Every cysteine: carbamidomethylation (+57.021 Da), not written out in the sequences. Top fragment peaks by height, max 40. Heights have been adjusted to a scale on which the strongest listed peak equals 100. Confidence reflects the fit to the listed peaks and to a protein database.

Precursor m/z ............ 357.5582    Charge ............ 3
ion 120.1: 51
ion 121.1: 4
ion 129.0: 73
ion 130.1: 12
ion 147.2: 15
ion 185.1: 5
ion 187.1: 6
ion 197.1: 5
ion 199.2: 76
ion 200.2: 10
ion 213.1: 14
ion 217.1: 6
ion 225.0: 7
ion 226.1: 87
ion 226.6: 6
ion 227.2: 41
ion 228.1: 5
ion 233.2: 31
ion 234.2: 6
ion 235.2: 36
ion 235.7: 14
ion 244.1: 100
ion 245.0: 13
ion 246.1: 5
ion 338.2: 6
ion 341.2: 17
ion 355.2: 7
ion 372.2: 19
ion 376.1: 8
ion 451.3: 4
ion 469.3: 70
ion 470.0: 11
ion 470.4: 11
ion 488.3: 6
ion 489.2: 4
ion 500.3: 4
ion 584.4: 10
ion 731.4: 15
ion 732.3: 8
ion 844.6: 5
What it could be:
- LLLFDPKPK (firm)
Formula: C53H87N11O12
Monoisotopic mass: 1069.6536 Da
Precursor error: -0.7 ppm
Share of listed intensity explained: 70%
Cleavages seen: 7 of 8
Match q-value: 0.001
Order not shown by the fragments: none
Identified fragments:
* 244.1 = y2
* 226.1 = y2-H2O
* 199.2 = a2
* 129.0 = y1-H2O
* 469.3 = y4
* 120.1 = Imm-F
* 235.2 = y4^2
* 372.2 = y3
* 341.2 = b6-H2O^2
* 731.4 = y6
* 147.2 = y1
* 584.4 = y5
* 732.3 = y6 M+1
* 355.2 = y3-NH3
* 844.6 = y7

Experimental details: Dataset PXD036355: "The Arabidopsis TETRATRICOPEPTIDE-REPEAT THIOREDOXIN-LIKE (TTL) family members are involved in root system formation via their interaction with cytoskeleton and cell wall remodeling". This one is from Arabidopsis thaliana. Peptides were generated by digestion with trypsin. The experiment used Orbitrap Fusion as its mass spectrometer. Low-resolution MS/MS; allow 0.5 m/z on fragment masses.